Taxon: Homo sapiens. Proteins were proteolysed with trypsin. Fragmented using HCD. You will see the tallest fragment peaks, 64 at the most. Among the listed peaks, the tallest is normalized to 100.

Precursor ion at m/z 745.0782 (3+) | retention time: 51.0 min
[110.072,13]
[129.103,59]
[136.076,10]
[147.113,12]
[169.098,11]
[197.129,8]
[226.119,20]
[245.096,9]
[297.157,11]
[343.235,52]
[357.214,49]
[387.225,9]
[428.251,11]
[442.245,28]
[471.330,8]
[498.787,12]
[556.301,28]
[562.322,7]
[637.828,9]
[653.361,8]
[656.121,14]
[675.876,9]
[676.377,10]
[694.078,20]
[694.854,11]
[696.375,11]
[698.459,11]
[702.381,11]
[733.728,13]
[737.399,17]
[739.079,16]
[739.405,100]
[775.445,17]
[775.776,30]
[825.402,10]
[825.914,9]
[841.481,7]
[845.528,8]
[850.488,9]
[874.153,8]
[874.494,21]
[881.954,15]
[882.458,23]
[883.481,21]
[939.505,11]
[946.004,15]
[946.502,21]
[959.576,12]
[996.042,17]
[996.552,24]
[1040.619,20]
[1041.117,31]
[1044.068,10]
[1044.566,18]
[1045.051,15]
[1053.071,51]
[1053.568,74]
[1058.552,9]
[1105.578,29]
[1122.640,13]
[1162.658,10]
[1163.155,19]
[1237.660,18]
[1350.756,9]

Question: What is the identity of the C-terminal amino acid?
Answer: That is lysine (K).

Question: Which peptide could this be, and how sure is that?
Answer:
1) KNLNYLHLDYNFNLKPVK (confidence 99%)

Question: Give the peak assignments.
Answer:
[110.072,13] [immonium H]
[129.103,59] [y1-18]
[136.076,10] [immonium Y]
[147.113,12] [y1]
[169.098,11] [unassigned]
[197.129,8] [int. PV]
[226.119,20] [b2-17]
[245.096,9] [unassigned]
[297.157,11] [unassigned]
[343.235,52] [y3]
[357.214,49] [unassigned]
[387.225,9] [unassigned]
[428.251,11] [unassigned]
[442.245,28] [b7^2]
[471.330,8] [y4]
[498.787,12] [b8^2]
[556.301,28] [b9^2]
[562.322,7] [unassigned]
[637.828,9] [b10^2]
[653.361,8] [unassigned]
[656.121,14] [unassigned]
[675.876,9] [y11^2]
[676.377,10] [y11^2+i]
[694.078,20] [unassigned]
[694.854,11] [b11^2]
[696.375,11] [unassigned]
[698.459,11] [y6]
[702.381,11] [y17^3]
[733.728,13] [unassigned]
[737.399,17] [unassigned]
[739.079,16] [precursor-18^3]
[739.405,100] [precursor-17^3]
[775.445,17] [unassigned]
[775.776,30] [unassigned]
[825.402,10] [b13^2]
[825.914,9] [unassigned]
[841.481,7] [unassigned]
[845.528,8] [y7]
[850.488,9] [unassigned]
[874.153,8] [unassigned]
[874.494,21] [unassigned]
[881.954,15] [b14^2]
[882.458,23] [b14^2+i]
[883.481,21] [b7]
[939.505,11] [y15^2]
[946.004,15] [b15^2]
[946.502,21] [b15^2+i]
[959.576,12] [y8]
[996.042,17] [y16^2]
[996.552,24] [y16^2+i]
[1040.619,20] [unassigned]
[1041.117,31] [unassigned]
[1044.068,10] [b17^2]
[1044.566,18] [y17-17^2]
[1045.051,15] [unassigned]
[1053.071,51] [y17^2]
[1053.568,74] [y17^2+i]
[1058.552,9] [unassigned]
[1105.578,29] [unassigned]
[1122.640,13] [y9]
[1162.658,10] [unassigned]
[1163.155,19] [unassigned]
[1237.660,18] [y10]
[1350.756,9] [y11]